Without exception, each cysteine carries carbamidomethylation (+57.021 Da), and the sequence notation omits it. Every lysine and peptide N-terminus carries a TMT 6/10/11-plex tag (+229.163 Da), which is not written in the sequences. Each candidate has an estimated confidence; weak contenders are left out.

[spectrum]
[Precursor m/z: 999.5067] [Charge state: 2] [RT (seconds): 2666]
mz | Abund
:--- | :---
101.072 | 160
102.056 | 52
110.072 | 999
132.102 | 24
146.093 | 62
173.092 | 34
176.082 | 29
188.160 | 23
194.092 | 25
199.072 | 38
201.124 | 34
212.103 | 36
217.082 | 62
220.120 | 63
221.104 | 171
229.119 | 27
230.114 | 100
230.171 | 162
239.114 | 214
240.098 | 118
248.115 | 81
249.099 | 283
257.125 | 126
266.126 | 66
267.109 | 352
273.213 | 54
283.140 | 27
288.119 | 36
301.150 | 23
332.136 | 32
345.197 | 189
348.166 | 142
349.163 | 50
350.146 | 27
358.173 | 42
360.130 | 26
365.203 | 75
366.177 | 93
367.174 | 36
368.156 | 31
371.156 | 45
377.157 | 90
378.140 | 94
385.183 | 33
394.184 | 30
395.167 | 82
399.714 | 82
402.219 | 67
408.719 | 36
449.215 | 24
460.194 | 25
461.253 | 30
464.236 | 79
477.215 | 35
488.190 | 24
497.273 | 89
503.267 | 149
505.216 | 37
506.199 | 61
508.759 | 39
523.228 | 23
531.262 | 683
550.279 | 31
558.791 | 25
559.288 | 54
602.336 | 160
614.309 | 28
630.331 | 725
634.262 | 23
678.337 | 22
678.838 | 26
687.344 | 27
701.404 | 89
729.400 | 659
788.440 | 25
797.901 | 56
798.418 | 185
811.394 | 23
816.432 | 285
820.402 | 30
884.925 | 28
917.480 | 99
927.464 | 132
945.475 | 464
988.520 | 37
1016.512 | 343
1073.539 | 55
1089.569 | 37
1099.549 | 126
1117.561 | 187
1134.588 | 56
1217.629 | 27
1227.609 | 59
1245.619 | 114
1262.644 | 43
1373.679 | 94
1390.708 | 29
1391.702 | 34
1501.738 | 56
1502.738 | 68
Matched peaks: 132.102 is y1+ +L, 497.273 is y4+ +HEV, 345.197 is b1+ +D, 402.219 is b2+ +G, 531.262 is b3+ +E, 630.331 is b4+ +V, 729.400 is b5+ +V, 816.432 is b6+ +S, 945.475 is b7+ +E, 1016.512 is b8+ +A, 1117.561 is b9+ +T, 1245.619 is b10+ +Q, 1373.679 is b11+ +Q, 1501.738 is b12+ +Q, 798.418 is b6-H2O+, 927.464 is b7-H2O+, 1099.549 is b9-H2O+, 1227.609 is b10-H2O+, 811.394 is b13-NH3++, 503.267 is a3+, 602.336 is a4+, 701.404 is a5+, 788.440 is a6+, 917.480 is a7+, 988.520 is a8+, 1089.569 is a9+, 1217.629 is a10+, 173.092 is int AT, 199.072 is int SE-H2O, 201.124 is int EV-CO, 212.103 is int TQ-H2O, 217.082 is int SE, 229.119 is int EV, 230.114 is int TQ, 239.114 is int HE-CO, 249.099 is int HE-H2O, 257.125 is int QQ, 266.126 is int QH, 267.109 is int HE, 283.140 is int ATQ-H2O, 288.119 is int SEA, 301.150 is int ATQ, 348.166 is int HEV-H2O, 358.173 is int TQQ, 366.177 is int HEV, 377.157 is int QHE-H2O, 385.183 is int QQQ, 394.184 is int QQH, 395.167 is int QHE, 523.228 is int QQHE, 101.072 is Imm-Q, 102.056 is Imm-E, 110.072 is Imm-H, 230.171 is intact tag, 1502.738 is b12+ isotope
Possible identities:
1) DGEVVSEATQQQHEVL (99%)
Mods: only the fixed ones; Monoisotopic mass: 1996.9905 Da; Mass error: +4.2 ppm; Matched intensity: 80%; Backbone bonds with an ion: 13 of 15; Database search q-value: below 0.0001; Organism: Mus musculus; Neutral mass: 1996.999 Da; Residues whose order the peaks leave open: H13-V15

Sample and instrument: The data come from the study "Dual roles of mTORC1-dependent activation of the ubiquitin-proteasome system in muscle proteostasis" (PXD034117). Biological source: Mus musculus. Recorded for this sample: material: skeletal muscle. The proteins were cleaved with trypsin. Instrument: Q Exactive HF.